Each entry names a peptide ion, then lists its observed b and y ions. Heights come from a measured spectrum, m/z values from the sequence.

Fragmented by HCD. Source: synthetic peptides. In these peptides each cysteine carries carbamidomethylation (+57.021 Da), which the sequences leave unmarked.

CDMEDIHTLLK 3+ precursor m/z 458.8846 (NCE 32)
<pre>
147.113; 10000 = y1
187.144; 1600 = y3++
260.197; 4500 = y2
276.065; 8301 = b2
306.197; 5898 = y5++
362.739; 4600 = y6++
373.281; 1801 = y3
407.105; 2900 = b3
420.253; 1899 = y7++
451.163; 1200 = b7++
474.329; 6802 = y4
484.774; 2300 = y8++
501.686; 1700 = b8++
536.148; 800 = b4
550.294; 2100 = y9++
607.808; 700 = y10++
611.388; 5498 = y5
651.175; 1899 = b5
724.472; 1600 = y6
764.259; 300 = b6
839.499; 2800 = y7
901.318; 100 = b7
968.541; 2700 = y8
1002.366; 200 = b8
1115.450; 100 = b9
</pre>

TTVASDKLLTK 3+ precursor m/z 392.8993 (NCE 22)
<pre>
147.113; 400 = y1
203.103; 2200 = b2
248.160; 400 = y2
301.715; 200 = y5++
361.245; 300 = y3
402.745; 1000 = y7++
438.263; 4099 = y8++
474.329; 300 = y4
487.798; 10000 = y9++
538.322; 3601 = y10++
602.424; 200 = y5
717.451; 100 = y6
804.483; 800 = y7
875.520; 700 = y8
</pre>

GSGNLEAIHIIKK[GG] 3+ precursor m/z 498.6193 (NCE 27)
<pre>
145.061; 2400 = b2
261.156; 300 = y1
316.125; 300 = b4
376.742; 1200 = y5++
389.251; 800 = y2
429.209; 300 = b5
433.285; 700 = y6++
468.803; 3000 = y7++
502.335; 1300 = y3
533.324; 6802 = y8++
589.866; 4700 = y9++
615.419; 1300 = y4
617.351; 600 = b12++
646.888; 3101 = y10++
675.399; 10000 = y11++
752.478; 1801 = y5
865.562; 400 = y6
936.599; 700 = y7
1065.641; 400 = y8
</pre>

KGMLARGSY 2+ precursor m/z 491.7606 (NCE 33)
<pre>
182.081; 600 = y1
186.124; 300 = b2
317.164; 200 = b3
401.224; 200 = b8++
430.248; 200 = b4
482.236; 300 = y4
553.273; 1600 = y5
666.357; 2200 = y6
797.397; 2300 = y7
854.419; 10000 = y8
</pre>

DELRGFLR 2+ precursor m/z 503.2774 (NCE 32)
<pre>
175.119; 3799 = y1
245.077; 1801 = b2
288.203; 300 = y2
324.701; 300 = y5++
358.161; 200 = b3
381.243; 10000 = y6++
445.764; 8398 = y7++
492.293; 2700 = y4
514.262; 500 = b4
571.283; 100 = b5
718.352; 1200 = b6
831.436; 1600 = b7
</pre>

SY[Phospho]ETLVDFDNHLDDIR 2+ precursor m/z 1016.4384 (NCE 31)
<pre>
175.119; 1400 = y1
288.203; 9199 = y2
331.069; 4800 = b2
403.230; 2200 = y3
460.112; 5298 = b3
518.257; 700 = y4
561.159; 6602 = b4
631.341; 1300 = y5
674.243; 1300 = b5
768.400; 900 = y6
786.886; 1000 = y13++
882.443; 3101 = y7
997.470; 2500 = y8
1144.538; 4600 = y9
1259.565; 10000 = y10
1358.634; 5601 = y11
1744.674; 900 = b14
</pre>

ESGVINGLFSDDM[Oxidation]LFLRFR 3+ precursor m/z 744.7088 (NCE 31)
<pre>
175.119; 1506 = y1
217.082; 822 = b2
274.103; 2603 = b3
322.187; 1370 = y2
373.172; 2192 = b4
486.256; 411 = b5
499.784; 2329 = y7++
557.297; 2054 = y8++
614.811; 411 = y9++
658.327; 1370 = y10++
731.861; 3699 = y11++
788.403; 1370 = y12++
816.914; 6440 = y13++
873.935; 10000 = y14++
930.477; 7808 = y15++
998.560; 411 = y7
1008.522; 1506 = y17++
</pre>

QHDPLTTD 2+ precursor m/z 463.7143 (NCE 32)
<pre>
134.045; 2900 = y1
235.092; 10000 = y2
266.125; 3000 = b2
336.140; 700 = y3
381.152; 5098 = b3
478.204; 2500 = b4
546.277; 2400 = y5
591.289; 2300 = b5
692.336; 1200 = b6
</pre>

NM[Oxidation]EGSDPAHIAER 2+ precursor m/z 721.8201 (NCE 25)
<pre>
175.119; 1100 = y1
262.086; 4199 = b2
304.162; 400 = y2
375.199; 2700 = y3
391.128; 1400 = b3
397.219; 700 = y7++
448.150; 200 = b4
488.283; 1700 = y4
526.760; 900 = y10++
535.182; 200 = b5
591.281; 1400 = y11++
625.342; 1500 = y5
650.209; 3799 = b6
664.799; 2200 = y12++
793.432; 10000 = y7
818.299; 400 = b8
908.458; 1899 = y8
955.357; 1000 = b9
995.490; 1500 = y9
1052.512; 4399 = y10
1068.442; 1600 = b10
1181.555; 3999 = y11
1268.521; 400 = b12
</pre>

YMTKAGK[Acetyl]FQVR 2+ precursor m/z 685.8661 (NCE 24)
<pre>
175.119; 1899 = y1
295.111; 1899 = b2
402.246; 600 = y3
488.290; 3899 = y8++
538.814; 9199 = y9++
549.314; 1200 = y4
595.291; 2600 = b5
604.334; 2900 = y10++
776.441; 8501 = y6
847.478; 10000 = y7
975.573; 2100 = y8
1076.621; 3601 = y9
</pre>